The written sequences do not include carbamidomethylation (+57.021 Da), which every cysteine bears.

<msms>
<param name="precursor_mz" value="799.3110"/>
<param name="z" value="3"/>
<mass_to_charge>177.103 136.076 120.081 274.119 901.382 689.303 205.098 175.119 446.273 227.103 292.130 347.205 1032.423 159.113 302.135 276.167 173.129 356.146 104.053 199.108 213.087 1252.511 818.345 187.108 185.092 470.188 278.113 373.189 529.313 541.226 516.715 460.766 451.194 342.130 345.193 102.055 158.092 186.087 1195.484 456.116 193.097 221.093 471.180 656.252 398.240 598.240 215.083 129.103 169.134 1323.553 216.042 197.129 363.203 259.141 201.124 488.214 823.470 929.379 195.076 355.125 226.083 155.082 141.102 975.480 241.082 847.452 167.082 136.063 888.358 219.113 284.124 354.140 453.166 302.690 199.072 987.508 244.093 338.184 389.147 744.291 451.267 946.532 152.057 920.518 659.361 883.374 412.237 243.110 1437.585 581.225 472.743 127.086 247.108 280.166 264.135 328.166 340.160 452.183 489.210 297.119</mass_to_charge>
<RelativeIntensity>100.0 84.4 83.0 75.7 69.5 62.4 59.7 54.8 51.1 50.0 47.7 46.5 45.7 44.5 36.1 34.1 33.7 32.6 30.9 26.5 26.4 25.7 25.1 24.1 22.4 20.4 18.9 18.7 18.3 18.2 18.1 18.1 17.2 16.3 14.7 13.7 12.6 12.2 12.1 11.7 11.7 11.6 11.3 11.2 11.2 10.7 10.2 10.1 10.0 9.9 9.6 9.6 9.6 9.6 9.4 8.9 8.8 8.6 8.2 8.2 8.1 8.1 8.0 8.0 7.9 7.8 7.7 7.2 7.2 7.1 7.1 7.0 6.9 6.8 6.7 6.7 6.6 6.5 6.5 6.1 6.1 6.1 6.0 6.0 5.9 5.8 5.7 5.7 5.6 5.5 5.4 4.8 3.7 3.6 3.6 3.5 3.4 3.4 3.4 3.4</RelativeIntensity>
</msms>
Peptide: GFSVDPEENAGYMT[Phospho]EY[Phospho]VATR (0.99)
PTMs: phosphorylation on T14 and phosphorylation on Y16 | Calculated monoisotopic mass: 2394.9117 Da | Matched intensity: 77% | Stretches of unproven order: G1-F2, V4-T14
Peaks accounted for: imm(E) at 102.055, imm(M) at 104.053, imm(F) at 120.081, imm(Y) at 136.076, y1-NH3 at 158.092, internal SV-CO at 159.113, y1 at 175.119, a2 at 177.103, internal DP-CO at 185.092, internal NA at 186.087, internal SV at 187.108, internal GY-CO at 193.097, internal PE-CO at 199.108, b2 at 205.098, internal DP at 213.087, imm(Y(ph)) at 216.042, internal GY at 221.093, internal EN-H2O at 226.083, internal PE at 227.103, internal NAG at 243.110, internal EN at 244.093, y2-NH3 at 259.141, a3 at 264.135, b3-H2O at 274.119, y2 at 276.167, internal SVD-H2O at 284.124, b3 at 292.130, internal SVD at 302.135, internal DPE at 342.130, y3 at 347.205, internal PEE at 356.146, b4-H2O at 373.189, y4 at 446.273, y7-H3PO4²⁺ at 451.194, internal PEEN at 470.188, internal DPEE at 471.180, b5-H2O at 488.214, b5-H2O iso1 at 489.210, y8-H3PO4²⁺ at 516.715, internal PEENA at 541.226, internal PEENAG at 598.240, y5 at 689.303, y6 at 818.345, y7-H3PO4 at 901.382, y8-H3PO4 at 1032.423, y9-H3PO4 at 1195.484, y10-H3PO4 at 1252.511, y11-H3PO4 at 1323.553, y12-H3PO4 at 1437.585

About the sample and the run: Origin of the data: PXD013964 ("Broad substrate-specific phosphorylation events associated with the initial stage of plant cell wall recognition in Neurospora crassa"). Sample species: Neurospora crassa. Conditions of this sample: strain: FGSC 2489; genotype: wild type; medium: Vogel's salts, pre-grown on 2% sucrose; treatment: D-xylose; dose: 2 mM; time: 2 minute; extract: IMAC phosphopeptide enrichment. Analysis was carried out on Q Exactive.